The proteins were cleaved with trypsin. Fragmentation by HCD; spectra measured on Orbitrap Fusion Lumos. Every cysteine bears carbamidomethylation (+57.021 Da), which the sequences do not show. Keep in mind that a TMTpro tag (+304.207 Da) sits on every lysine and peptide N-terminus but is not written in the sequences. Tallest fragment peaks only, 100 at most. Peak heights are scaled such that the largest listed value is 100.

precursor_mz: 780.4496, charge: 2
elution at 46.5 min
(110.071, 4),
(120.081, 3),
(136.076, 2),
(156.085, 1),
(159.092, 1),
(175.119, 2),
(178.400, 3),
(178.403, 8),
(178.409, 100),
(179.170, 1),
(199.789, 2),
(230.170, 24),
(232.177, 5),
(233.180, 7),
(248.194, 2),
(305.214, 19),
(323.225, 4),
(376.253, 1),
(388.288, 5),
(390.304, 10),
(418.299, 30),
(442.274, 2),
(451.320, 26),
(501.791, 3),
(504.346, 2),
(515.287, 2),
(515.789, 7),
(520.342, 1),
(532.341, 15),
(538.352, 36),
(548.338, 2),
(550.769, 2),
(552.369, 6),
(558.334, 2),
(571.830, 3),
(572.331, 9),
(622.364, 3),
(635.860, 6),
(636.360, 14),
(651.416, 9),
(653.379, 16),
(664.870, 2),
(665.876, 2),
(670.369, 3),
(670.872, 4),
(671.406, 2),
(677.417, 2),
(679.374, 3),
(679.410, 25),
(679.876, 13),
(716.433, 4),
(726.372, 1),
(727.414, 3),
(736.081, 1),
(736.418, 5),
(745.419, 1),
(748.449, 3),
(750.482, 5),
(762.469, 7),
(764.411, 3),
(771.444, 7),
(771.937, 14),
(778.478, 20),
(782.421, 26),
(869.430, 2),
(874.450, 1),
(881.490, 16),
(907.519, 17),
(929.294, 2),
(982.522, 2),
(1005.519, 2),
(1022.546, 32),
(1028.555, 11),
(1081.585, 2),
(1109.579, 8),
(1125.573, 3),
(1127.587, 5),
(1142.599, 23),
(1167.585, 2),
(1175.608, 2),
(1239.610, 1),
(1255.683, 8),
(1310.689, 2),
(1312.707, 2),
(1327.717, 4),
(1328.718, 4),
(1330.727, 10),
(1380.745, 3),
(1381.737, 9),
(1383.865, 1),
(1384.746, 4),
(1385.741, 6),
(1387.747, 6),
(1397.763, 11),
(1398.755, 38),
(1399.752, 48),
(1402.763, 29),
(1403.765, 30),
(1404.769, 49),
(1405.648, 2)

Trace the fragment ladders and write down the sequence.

For precursor m/z 780.4496 and charge 2+: neutral mass 1558.885 Da.

Reading from the C-terminal end, the y series starts at water plus a proton (19.018):
y1 451.320: +432.302 = K(+304.21)
y2 538.352: +87.032 = S
y3 653.379: +115.027 = D
y4 782.421: +129.042 = E
y5 881.490: +99.069 = V
y6 1028.555: +147.065 = F
y7 1142.599: +114.044 = N
Between the last y ion and the whole peptide (MH+): 417.29 = L/I with the terminal +304.21

b series | from N-terminus | start H+ (1.007):
b1 418.299: +417.292 = L/I with the terminal +304.21
b2 532.341: +114.042 = N
b3 679.410: +147.069 = F
b4 778.478: +99.068 = V
b5 907.519: +129.041 = E
b6 1022.546: +115.027 = D
b7 1109.579: +87.033 = S
Last b ion to MH+ minus water: 432.30 = K(+304.21)

It matches LNFVEDSK, which is 1558.885 Da by calculation. The ladders do not distinguish L from I.

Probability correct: 99%
Peak labels:
538.35: y2
1022.55: b6
418.30: b1
451.32: y1
782.42: y4
679.41: b3
1142.60: y7
778.48: b4
305.21: cleaved tag
907.52: b5
881.49: y5
653.38: y3
532.34: b2
771.94: precursor-NH3++
1028.56: y6
390.30: a1
651.42: a3
1109.58: b7
771.44: precursor-H2O++
750.48: a4
120.08: imm. F
764.41: y4-H2O
1125.57: y7-NH3
1005.52: b6-NH3
1081.59: a7
504.35: a2
520.34: y2-H2O